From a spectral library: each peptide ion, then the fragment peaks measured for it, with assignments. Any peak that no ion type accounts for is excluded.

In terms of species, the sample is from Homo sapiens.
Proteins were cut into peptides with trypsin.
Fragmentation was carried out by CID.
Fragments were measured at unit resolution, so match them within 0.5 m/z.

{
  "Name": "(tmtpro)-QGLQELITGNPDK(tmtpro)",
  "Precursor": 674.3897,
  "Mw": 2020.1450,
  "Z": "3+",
  "mass": [663.52,594.58,543.98,487.45,777.61,613.93,451.40,430.93,332.31,973.72,585.39,1086.88,860.59,468.42,645.53,834.70,664.72,728.73,1244.93,566.48,731.60,452.50,719.55],
  "I": [999,726,692,679,485,421,299,208,162,149,144,140,124,115,111,102,83,52,51,50,45,42,40],
  "assignment": ["y3","b8++","b7++","b6++","y4","b9-H2O++","y1","b5++","y3++","b6","b8-H2O++ or b3-H2O","b7","b5","y6++","y3-H2O","y5","y3 isotope","b11++","b9","y2","b4","y1 isotope","b11-H2O++"]
}
Estimated probability: 0.99

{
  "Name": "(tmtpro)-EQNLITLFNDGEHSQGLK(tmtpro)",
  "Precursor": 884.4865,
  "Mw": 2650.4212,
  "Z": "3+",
  "mass": [580.36,621.54,451.38,836.67,1101.24,1016.10,1492.99,902.55,908.79,487.40,789.57,837.53,973.68,1007.27,676.49,1003.62,749.58,1098.80,564.47,1679.02,824.86,952.45,1116.80,622.72,985.69,1494.03,759.54,768.61,732.55],
  "I": [999,847,748,709,671,590,494,492,478,422,413,375,357,357,346,319,281,264,262,253,244,232,226,218,206,206,188,178,159],
  "assignment": ["y8++","y3","y1","y5","b17++","b15++","b10","b5","b13++","y6++","b4","y5 isotope","y6","b15-H2O++","b3","b6","y4","b7-H2O","y2","b12","y12++","b14++","b7","y3 isotope","b6-H2O","b10 isotope","y11-H2O++","y11++","y4-NH3"]
}
Estimated probability: 0.99

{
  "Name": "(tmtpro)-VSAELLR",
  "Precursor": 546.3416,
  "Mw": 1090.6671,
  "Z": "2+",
  "mass": [804.63,691.58,401.46,917.75,537.49,688.55,404.35,288.33,175.16,402.61,805.53,271.26,918.65,491.47,534.59,562.46,376.44,663.53,601.40,689.63,692.46,473.40,583.42],
  "I": [999,824,774,423,379,346,336,332,184,129,129,123,113,110,90,81,73,64,49,47,43,43,42],
  "assignment": ["b5","b4","y3","b6","precursor-H2O++","y6","b1","y2","y1","y3 isotope","b5 isotope","y2-NH3","b6 isotope","b2","a3","b3","a1","a4","y5","y6 isotope","b4 isotope","b2-H2O","y5-H2O"]
}
Estimated probability: 0.95
Alternatives: (tmtpro)-VSAEIIR (prob. 0.05)

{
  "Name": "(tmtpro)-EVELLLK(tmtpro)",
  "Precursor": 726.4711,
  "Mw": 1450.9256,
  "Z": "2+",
  "mass": [888.71,1001.90,451.45,564.53,434.31,662.56,677.69,775.66,1018.90,919.79,790.74,717.68,1019.80],
  "I": [999,825,808,714,642,590,542,526,525,423,397,221,111],
  "assignment": ["b5","b6 or y6-NH3","y1","y2","b1","b3","y3","b4","y6","y5","y4","precursor-H2O++","y6 isotope"]
}
Estimated probability: 0.98

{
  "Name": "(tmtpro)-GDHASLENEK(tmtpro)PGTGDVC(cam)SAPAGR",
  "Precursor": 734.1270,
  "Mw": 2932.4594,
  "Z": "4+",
  "mass": [564.31,845.76,623.22,508.00,558.37,629.57,839.39,1244.78,960.85,1245.75,1125.44,718.49,817.57,477.32,903.77,400.27,989.62,1081.92],
  "I": [999,454,303,207,196,180,157,151,148,145,94,91,74,66,56,52,40,28],
  "assignment": ["b10+++ or b8++","b10++ or b19+++","y13++","b7++","y6","b9++","y14++","y13","y16++","y13 isotope","y19++","y7","y8","b2","y15++","y4","y10","y18++"]
}
Estimated probability: 0.99